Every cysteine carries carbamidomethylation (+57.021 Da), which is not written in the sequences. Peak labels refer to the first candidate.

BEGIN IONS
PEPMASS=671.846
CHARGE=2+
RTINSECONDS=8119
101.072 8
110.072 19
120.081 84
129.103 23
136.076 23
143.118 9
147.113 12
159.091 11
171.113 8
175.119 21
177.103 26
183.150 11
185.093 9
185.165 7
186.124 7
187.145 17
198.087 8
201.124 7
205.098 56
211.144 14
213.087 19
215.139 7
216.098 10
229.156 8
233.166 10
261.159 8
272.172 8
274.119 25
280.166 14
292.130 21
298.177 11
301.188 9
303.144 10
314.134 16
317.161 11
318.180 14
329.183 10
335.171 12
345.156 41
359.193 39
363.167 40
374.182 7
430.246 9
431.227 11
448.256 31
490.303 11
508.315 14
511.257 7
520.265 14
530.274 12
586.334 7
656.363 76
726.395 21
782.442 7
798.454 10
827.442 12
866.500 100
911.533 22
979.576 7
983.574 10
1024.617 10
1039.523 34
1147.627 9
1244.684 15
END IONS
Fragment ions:
m/z 303.144: y2
m/z 374.182: y3
m/z 530.274: y5
m/z 726.395: y7
m/z 827.442: y8
m/z 1039.523: y10
m/z 520.265: y10^2
m/z 205.098: b2
m/z 511.257: y10-H2O^2
m/z 177.103: a2
m/z 280.166: internal-TPV-H2O
m/z 298.177: internal-TPV
m/z 314.134: internal-PDT
m/z 110.072: H immonium
m/z 120.081: F immonium
Likeliest peptide: GFVPDTPVGVAHF, firm, 99%
Chemical formula: C64H91N15O17
Calculated mass: 1341.6717 Da
Bonds covered: 7 of 12
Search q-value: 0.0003
Protein match: IQ motif and SEC7 domain-containing protein 1 (IQSEC1, Q6DN90)
Location: 550-562
Protein's organism: Homo sapiens

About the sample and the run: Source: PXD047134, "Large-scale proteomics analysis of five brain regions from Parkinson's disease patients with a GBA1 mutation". The material is from Homo sapiens. Recorded for this sample: material: brain tissue; clinical group: idiopathic Parkinson's disease. The digest was prepared with trypsin. Fragment spectra were generated by HCD and measured on Q Exactive HF.